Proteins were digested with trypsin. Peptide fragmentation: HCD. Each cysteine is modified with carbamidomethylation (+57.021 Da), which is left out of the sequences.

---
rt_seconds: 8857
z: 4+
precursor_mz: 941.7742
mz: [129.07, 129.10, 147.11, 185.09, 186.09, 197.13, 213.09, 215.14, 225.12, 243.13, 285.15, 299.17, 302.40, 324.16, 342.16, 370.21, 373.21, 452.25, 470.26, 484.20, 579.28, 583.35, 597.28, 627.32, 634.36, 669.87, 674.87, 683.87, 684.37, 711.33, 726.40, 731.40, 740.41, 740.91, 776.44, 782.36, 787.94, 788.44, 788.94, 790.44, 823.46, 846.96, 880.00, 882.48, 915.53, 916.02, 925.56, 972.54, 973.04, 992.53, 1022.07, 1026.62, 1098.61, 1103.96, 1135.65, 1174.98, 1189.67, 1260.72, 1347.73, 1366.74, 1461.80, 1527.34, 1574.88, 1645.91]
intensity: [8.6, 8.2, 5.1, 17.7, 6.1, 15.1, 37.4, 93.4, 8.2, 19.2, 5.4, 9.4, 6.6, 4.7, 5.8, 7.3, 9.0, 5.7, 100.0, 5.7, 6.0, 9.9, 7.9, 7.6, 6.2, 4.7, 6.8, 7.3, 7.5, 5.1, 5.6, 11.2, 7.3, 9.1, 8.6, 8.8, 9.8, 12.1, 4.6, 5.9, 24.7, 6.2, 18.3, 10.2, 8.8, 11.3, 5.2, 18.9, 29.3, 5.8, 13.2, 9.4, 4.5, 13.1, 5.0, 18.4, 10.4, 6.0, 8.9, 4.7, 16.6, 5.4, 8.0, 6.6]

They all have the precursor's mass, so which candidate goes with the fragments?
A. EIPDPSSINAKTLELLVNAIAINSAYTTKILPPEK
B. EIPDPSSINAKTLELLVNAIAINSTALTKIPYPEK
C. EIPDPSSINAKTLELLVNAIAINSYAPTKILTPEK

Option: A; peptide: EIPDPSSINAKTLELLVNAIAINSAYTTKILPPEK.

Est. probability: 99%
Peak annotations: 147.11: y1 | 373.21: y3 | 470.26: y4 | 583.35: y5 | 925.56: y8 | 1026.62: y9 | 1189.67: y10 | 1260.72: y11 | 1347.73: y12 | 1461.80: y13 | 731.40: y13++ | 1574.88: y14 | 787.94: y14++ | 1645.91: y15 | 823.46: y15++ | 880.00: y16++ | 915.53: y17++ | 972.54: y18++ | 1022.07: y19++ | 1103.96: y31+++ | 243.13: b2 | 627.32: b12++ | 1366.74: b13 | 683.87: b13++ | 129.10: y1-H2O | 452.25: y4-H2O | 225.12: b2-H2O | 674.87: b13-H2O++ | 215.14: a2 | 185.09: int(PS) | 186.09: int(NA) | 213.09: int(PD) | 285.15: int(VNA) | 299.17: int(INA) | 324.16: int(PPE) | 370.21: int(NAIA) | 484.20: int(PDPSS) | 597.28: int(PDPSSI) | 684.37: b13++ 13C | 788.44: y14++ 13C | 788.94: y14++ 13C2 | 916.02: y17++ 13C | 973.04: y18++ 13C